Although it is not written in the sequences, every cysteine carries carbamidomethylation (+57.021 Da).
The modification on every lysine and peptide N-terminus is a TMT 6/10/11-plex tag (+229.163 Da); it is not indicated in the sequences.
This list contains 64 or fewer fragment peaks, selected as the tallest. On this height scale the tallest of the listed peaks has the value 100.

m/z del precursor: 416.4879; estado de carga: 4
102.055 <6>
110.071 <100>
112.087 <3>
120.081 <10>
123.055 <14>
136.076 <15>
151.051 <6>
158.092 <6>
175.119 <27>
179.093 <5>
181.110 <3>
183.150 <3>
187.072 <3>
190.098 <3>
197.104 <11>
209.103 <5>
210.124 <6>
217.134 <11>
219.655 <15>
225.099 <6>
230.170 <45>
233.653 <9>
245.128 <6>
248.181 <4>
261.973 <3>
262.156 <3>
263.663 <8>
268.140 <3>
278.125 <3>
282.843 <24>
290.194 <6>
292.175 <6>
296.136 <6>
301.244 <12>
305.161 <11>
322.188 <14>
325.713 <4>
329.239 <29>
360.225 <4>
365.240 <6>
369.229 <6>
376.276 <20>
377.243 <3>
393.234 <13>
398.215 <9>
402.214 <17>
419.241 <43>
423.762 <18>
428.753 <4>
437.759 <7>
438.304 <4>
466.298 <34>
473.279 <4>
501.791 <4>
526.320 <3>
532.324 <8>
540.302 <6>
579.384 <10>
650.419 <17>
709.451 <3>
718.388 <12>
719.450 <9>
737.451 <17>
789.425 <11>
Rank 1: VHLASHAGELPFR - 0.99
Modified residues: only the fixed ones; Formula: C73[13C]4H120N21[15N]O19; Error: +1.2 ppm; Bonds covered: 12 of 12; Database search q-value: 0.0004; Source protein: Zinc finger protein 668 (Znf668, Q8K2R5); Residues: 129-141; Species: Mus musculus
Peak annotations: 175.119 y1+ +R; 322.188 y2+ +F; 419.241 y3+ +P; 210.124 y3++; 532.324 y4+ +L; 718.388 y6+ +GE; 789.425 y7+ +A; 329.239 b1+ +V; 466.298 b2+ +H; 233.653 b2++; 579.384 b3+ +L; 290.194 b3++; 650.419 b4+ +A; 325.713 b4++; 737.451 b5+ +S; 369.229 b5++; 437.759 b6++ +H; 292.175 b6+++; 473.279 b7++ +A; 501.791 b8++ +G; 158.092 y1-NH3+; 305.161 y2-NH3+; 402.214 y3-NH3+; 360.225 b5-H2O++; 428.753 b6-H2O++; 301.244 a1+; 438.304 a2+; 709.451 a5+; 181.110 internal-HA-CO; 187.072 internal-GE; 197.104 internal-SH-CO; 209.103 internal-HA; 217.134 internal-PF-CO; 225.099 internal-SH; 245.128 internal-PF; 278.125 internal-ASH-H2O; 296.136 internal-ASH; 102.055 imm. E; 110.071 imm. H; 112.087 imm. R-NH3; 120.081 imm. F; 230.170 whole tag

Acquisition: This one is from Mus musculus. Experimental condition: strain: C3H/10T1/2; material: cell lysate; extract: 4xS1m aptamer RNA pulldown, RNase A eluate. Protease used: trypsin. Instrument: LTQ Orbitrap Elite; fragmentation: HCD.